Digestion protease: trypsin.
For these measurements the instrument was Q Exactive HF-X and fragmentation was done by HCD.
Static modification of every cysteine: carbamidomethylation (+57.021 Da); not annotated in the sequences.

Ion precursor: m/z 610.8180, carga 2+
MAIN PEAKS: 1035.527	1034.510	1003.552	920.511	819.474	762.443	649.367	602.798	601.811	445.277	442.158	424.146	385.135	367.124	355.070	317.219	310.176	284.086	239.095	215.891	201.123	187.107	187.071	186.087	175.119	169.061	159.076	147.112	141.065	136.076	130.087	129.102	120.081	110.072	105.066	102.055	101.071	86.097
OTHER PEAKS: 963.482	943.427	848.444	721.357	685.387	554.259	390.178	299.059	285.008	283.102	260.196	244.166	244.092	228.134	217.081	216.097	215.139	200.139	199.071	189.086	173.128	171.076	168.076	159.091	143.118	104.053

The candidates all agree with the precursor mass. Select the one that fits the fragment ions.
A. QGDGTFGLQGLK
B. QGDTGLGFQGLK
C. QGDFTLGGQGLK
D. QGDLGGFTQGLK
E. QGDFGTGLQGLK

It's B: QGDTGLGFQGLK. Count of matched b and y ions: 8 for A, 10 for B, 7 for C, 7 for D and 7 for E.

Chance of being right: 99%
Annotated peaks:
y1 147.112
y2 260.196
y3 317.219
y4 445.277
y6 649.367
y7 762.443
y8 819.474
y9 920.511
y10 1035.527
b2 186.087
y1-H2O 129.102
y1-NH3 130.087
b2-H2O 168.076
b2-NH3 169.061
b3-H2O 283.102
b3-NH3 284.086
b4-NH3 385.135
b5-NH3 442.158
b6-H2O 554.259
b10-H2O 943.427
a1 101.071
precursor-H2O 2+ 601.811
int TG-H2O 141.065
int TG 159.076
int DT-CO 189.086
int DT-H2O 199.071
int DT 217.081
int GLG 228.134
int GFQG 390.178
imm(L/I) 86.097
imm(F) 120.081